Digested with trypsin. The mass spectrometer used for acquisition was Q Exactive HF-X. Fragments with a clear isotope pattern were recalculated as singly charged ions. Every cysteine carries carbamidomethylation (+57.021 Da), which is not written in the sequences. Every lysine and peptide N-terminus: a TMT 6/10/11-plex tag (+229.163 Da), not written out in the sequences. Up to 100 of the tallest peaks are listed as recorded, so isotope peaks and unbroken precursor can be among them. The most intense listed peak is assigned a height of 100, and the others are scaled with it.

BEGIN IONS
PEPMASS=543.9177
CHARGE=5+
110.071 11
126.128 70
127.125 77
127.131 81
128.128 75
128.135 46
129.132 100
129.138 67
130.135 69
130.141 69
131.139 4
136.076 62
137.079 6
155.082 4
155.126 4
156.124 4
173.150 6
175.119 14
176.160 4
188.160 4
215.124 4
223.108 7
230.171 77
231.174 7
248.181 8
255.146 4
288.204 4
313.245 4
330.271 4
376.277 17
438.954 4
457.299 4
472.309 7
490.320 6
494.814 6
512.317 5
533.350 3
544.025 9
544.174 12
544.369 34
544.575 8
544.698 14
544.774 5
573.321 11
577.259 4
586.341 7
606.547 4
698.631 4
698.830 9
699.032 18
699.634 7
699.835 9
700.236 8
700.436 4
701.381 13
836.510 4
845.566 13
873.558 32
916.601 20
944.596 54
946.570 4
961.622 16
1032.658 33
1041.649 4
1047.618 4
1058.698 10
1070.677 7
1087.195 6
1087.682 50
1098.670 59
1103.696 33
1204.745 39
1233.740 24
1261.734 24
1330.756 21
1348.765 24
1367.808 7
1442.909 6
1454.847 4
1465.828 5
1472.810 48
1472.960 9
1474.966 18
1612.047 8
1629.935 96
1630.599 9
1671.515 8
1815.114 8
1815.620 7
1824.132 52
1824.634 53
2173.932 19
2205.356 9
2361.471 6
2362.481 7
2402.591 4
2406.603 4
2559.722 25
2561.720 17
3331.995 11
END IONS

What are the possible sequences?
KTGQAPGYSYTAANKNK
Conf.: 99%
Alternatives: none

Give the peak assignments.
126.128 [reporter], 127.125 [reporter], 127.131 [reporter], 128.128 [reporter], 128.135 [reporter], 129.132 [reporter], 129.138 [reporter], 130.135 [reporter], 130.141 [reporter], 131.139 [reporter], 136.076 [Y immonium], 137.079 [Y immonium isotope], 230.171 [tag ion], 231.174 [tag ion isotope], 376.277 [y_1], 472.309 [y_2-H2O], 490.320 [y_2], 845.566 [a_4], 873.558 [b_4], 916.601 [a_5], 944.596 [b_5], 961.622 [y_4], 1032.658 [y_5], 1041.649 [b_6], 1070.677 [a_7], 1098.670 [b_7], 1103.696 [y_6], 1204.745 [y_7], 1233.740 [a_8], 1261.734 [b_8], 1330.756 [b_9-H2O], 1348.765 [b_9], 1367.808 [y_8], 1454.847 [y_9]

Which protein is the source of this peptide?
Cytochrome c (CYCS, P99999), residues 40 to 56.

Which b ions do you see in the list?
b4, b5, b6, b7, b8 and b9.